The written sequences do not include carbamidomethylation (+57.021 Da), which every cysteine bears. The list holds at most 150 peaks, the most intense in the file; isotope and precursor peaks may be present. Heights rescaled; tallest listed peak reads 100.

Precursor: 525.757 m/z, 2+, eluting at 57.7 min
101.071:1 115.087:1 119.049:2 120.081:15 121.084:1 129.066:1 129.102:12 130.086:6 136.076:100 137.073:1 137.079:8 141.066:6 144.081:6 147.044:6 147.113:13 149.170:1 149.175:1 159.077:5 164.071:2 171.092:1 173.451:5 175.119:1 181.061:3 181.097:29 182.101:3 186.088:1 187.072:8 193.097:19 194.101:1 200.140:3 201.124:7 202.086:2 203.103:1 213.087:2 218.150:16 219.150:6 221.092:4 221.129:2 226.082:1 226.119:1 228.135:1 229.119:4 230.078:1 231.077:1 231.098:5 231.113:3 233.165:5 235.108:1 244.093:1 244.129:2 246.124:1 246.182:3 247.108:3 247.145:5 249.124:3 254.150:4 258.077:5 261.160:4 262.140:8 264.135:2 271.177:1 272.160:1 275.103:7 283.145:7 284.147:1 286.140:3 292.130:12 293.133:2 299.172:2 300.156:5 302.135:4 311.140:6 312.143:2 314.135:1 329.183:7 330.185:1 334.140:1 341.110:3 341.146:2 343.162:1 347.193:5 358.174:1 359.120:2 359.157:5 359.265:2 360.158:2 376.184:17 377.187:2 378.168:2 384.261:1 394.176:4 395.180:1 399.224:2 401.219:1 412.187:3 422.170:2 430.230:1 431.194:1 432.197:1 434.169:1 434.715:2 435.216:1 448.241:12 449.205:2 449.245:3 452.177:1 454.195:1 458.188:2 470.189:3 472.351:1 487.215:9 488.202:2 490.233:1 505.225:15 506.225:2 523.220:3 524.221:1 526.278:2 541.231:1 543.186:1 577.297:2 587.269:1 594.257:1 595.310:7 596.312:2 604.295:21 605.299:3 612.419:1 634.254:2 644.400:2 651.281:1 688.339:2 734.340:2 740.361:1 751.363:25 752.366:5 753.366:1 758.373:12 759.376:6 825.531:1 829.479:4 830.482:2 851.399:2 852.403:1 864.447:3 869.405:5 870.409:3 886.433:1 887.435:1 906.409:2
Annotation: y1 147.113, y2 262.140, y3 376.184, y4 505.225, y5 604.295, y6 751.363, y7 864.447, b2 187.072, b3 300.156, y1-H2O 129.102, y1-NH3 130.086, y2-H2O 244.129, y3-H2O 358.174, y3-NH3 359.157, y4-H2O 487.215, y4-NH3 488.202, y5-NH3 587.269, y6-NH3 734.340, a2 159.077, a3 272.160, int END-H2O 341.110, int VEN 343.162, int END 359.120, int VEND 458.188, int FVEN 490.233, imm. F 120.081, imm. F 13C 121.084, y3-NH3 13C 360.158, y3 13C 377.187, y4 13C 506.225, y5 13C 605.299, y6 13C 752.366, y6 13C2 753.366
Ranked matches:
- ADIFVENDK	highly likely
PTMs: none
Calculated mass: 1049.5029 Da
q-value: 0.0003
Organism: Fusobacterium nucleatum
Observed mass: 1049.499 Da
Stretches of unproven order: A1-D2
Probable co-eluting peptide: YQYFTEAK, charge 2, m/z 525.25; its peaks: y2 218.150, b2 292.130, y3 347.193, y4 448.241, y5 595.310, y6 758.373, y7 886.433

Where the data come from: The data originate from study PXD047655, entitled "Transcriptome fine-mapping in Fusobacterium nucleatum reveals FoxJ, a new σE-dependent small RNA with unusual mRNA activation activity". The analysed material came from Fusobacterium nucleatum subsp. nucleatum ATCC 23726. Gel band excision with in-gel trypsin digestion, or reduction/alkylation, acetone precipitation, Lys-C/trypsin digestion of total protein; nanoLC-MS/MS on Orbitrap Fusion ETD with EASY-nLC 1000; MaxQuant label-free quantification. The sample: strain: ATCC 23726; material: cells; genome: NZ_CP028109.1. The peptides result from digestion with trypsin. Spectra from Orbitrap Fusion, fragmentation method HCD.